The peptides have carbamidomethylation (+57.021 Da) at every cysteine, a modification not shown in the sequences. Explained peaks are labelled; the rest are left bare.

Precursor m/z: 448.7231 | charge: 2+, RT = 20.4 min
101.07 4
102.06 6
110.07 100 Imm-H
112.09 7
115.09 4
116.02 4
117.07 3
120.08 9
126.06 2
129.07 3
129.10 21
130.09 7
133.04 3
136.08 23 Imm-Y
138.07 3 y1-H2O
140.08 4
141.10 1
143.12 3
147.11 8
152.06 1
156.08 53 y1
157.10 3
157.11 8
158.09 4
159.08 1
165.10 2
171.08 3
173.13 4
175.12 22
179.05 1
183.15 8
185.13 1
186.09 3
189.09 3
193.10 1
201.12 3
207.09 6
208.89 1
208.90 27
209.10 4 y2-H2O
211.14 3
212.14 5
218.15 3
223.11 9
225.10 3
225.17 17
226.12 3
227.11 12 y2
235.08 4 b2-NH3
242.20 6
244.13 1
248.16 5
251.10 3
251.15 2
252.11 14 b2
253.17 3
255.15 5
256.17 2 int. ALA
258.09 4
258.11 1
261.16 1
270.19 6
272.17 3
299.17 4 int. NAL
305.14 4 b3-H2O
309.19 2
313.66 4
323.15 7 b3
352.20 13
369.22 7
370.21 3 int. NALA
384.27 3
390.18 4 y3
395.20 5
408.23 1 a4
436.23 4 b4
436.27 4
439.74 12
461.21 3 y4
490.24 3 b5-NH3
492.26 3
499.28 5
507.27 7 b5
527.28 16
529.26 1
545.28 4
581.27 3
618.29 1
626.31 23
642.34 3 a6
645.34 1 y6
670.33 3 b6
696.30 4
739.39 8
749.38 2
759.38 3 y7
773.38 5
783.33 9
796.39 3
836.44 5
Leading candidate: HNALAYAH (high, 99%)
Formula: C40H57N13O11
Calculated mass: 895.4300 Da
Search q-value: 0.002
Precursor neutral mass: 895.432 Da
Order taken from the database: none

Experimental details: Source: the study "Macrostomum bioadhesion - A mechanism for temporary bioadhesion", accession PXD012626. The biological material was derived from Macrostomum lignano. Sample details: strain: DV1; material: tail tissue; extract: deglycosylated. enzyme=trypsin. Instrument: Q Exactive; fragmentation: HCD.